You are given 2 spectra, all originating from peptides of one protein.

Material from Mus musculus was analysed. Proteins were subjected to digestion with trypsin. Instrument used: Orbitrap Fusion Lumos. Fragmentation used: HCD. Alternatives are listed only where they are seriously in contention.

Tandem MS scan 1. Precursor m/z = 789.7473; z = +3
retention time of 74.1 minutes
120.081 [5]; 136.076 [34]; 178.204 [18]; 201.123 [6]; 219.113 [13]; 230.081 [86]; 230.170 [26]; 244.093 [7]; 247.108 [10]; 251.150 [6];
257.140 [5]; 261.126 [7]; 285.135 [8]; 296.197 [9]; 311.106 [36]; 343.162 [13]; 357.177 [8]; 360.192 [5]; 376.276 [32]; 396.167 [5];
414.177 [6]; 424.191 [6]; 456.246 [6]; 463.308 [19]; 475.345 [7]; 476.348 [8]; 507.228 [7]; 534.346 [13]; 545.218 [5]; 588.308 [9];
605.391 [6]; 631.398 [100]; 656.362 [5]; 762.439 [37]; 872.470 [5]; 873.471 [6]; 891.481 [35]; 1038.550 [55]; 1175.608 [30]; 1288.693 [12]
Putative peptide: YM[Oxidation]LTVVQDILHFEMPASK[TMT6plex]
Estimated confidence: firm, 99%
Peak identities:
120.081  imm. F
136.076  imm. Y
201.123  int. TV
230.170  tag ion
244.093  int. QD
247.108  b2-CH4SO
251.150  int. LH
257.140  int. HF-CO
261.126  int. M[Oxidation]L
285.135  int. HF
311.106  b2
343.162  int. VQD
357.177  int. QDI
360.192  b3-CH4SO
376.276  y1
396.167  int. HFE-H2O
414.177  int. HFE
424.191  b3
456.246  int. VQDI
463.308  y2
507.228  b4-H2O
534.346  y3
545.218  int. HFEM
588.308  y8++
631.398  y4
762.439  y5
872.470  y13++
873.471  y6-H2O
891.481  y6
1038.550  y7
1175.608  y8
1288.693  y9

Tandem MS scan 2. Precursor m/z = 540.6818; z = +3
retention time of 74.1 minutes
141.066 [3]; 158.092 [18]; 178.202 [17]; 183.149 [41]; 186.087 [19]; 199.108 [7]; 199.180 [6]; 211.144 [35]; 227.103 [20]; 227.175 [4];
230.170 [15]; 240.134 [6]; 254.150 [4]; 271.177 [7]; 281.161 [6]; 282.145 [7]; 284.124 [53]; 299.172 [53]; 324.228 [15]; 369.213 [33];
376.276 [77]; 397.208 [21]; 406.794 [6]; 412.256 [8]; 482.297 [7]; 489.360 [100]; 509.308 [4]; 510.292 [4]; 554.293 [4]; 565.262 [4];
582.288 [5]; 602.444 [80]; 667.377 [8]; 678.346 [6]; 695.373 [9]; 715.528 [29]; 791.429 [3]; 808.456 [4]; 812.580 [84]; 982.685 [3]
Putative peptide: NALLPEGIPLLLK[TMT6plex]
Estimated confidence: firm, 99%
Peak identities:
158.092  a2
183.149  int. LP-CO
186.087  b2
199.108  int. PE-CO
199.180  int. LL-CO
211.144  int. LP
227.103  int. PE
227.175  int. LL
230.170  tag ion
271.177  a3
281.161  b3-H2O
282.145  b3-NH3
284.124  int. PEG
299.172  b3
324.228  int. LLP
376.276  y1
397.208  int. LPEG
406.794  y5++
412.256  b4
489.360  y2
509.308  b5
602.444  y3
667.377  a7
678.346  b7-NH3
695.373  b7
715.528  y4
791.429  b8-NH3
808.456  b8
812.580  y5
982.685  y7

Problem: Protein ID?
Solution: Microsomal triglyceride transfer protein large subunit (Mttp, O08601).

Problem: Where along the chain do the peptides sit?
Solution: NALLPEGIPLLLK (479-491), YMLTVVQDILHFEMPASK (573-590).

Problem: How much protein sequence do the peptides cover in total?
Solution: Coverage = 31/894 residues = 3%.